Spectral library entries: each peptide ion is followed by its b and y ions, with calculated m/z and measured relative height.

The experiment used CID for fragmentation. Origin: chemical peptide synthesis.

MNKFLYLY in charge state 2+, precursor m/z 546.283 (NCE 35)
182.081=38 = y1
246.091=10 = b2
261.131=4 = b4^2+
295.165=37 = y2
374.186=9 = b3
399.204=4 = b6^2+
455.746=50 = b7^2+
458.229=35 = y3
521.254=6 = b4
571.313=4 = y4
634.338=61 = b5
718.381=11 = y5
797.401=56 = b6
846.476=28 = y6
910.486=100 = b7
960.519=23 = y7

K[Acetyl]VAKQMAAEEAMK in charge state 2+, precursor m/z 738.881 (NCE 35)
270.181=28 = b2
278.153=15 = y2
341.218=29 = b3
349.190=23 = y3
400.228=5 = b7^2+
435.747=7 = b8^2+
440.699=4 = y8^2+
469.313=8 = b4
478.233=35 = y4
500.268=31 = b9^2+
504.728=3 = y9^2+
564.790=49 = b10^2+
568.776=11 = y10^2+
597.372=27 = b5
600.308=36 = b11^2+
604.294=37 = y11^2+
607.276=24 = y5
653.828=8 = y12^2+
665.828=9 = b12^2+
678.313=31 = y6
728.412=24 = b6
749.350=32 = y7
799.449=33 = b7
870.487=31 = b8
880.390=72 = y8
999.529=35 = b9
1008.449=100 = y9
1128.572=38 = b10
1136.544=52 = y10
1199.609=57 = b11
1207.581=87 = y11
1306.649=5 = y12
1330.649=58 = b12

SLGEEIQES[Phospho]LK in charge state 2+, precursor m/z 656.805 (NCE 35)
201.123=18 = b2
258.145=8 = b3
260.197=44 = y2
342.652=5 = y5^2+
387.187=18 = b4
399.194=2 = y6^2+
427.195=30 = y3
463.715=5 = y7^2+
516.230=12 = b5
528.236=18 = y8^2+
556.238=66 = y4
613.289=17 = y10^2+
629.314=63 = b6
684.296=18 = y5
757.373=14 = b7
797.380=52 = y6
886.415=14 = b8
926.423=41 = y7
1055.466=9 = y8
1112.487=100 = y9
1166.498=5 = b10